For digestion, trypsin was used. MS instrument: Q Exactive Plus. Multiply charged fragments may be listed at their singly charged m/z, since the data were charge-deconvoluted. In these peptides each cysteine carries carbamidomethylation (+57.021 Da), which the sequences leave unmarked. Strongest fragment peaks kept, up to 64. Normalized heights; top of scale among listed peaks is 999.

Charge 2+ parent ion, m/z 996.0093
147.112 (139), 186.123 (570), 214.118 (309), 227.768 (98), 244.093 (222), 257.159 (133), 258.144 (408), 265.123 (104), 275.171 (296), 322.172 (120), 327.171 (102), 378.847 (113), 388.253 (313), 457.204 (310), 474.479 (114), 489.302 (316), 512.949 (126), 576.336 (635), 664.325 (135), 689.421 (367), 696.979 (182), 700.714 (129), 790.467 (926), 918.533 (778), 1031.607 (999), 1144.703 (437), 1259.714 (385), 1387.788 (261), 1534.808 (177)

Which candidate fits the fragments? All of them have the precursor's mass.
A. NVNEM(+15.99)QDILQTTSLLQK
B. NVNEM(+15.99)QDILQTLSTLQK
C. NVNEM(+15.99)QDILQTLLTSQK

The answer is B, NVNEM(+15.99)QDILQTLSTLQK. Ion types: b and y; matched: 13 for A, 15 for B and 13 for C.

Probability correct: 0.99
Peak labels: 147.112 -> y1 | 186.123 -> a2 | 214.118 -> b2 | 244.093 -> internal NE | 257.159 -> y2-18 | 258.144 -> y2-17 | 275.171 -> y2 | 388.253 -> y3 | 457.204 -> b4 | 489.302 -> y4 | 576.336 -> y5 | 689.421 -> y6 | 790.467 -> y7 | 918.533 -> y8 | 1031.607 -> y9 | 1144.703 -> y10 | 1259.714 -> y11 | 1387.788 -> y12 | 1534.808 -> y13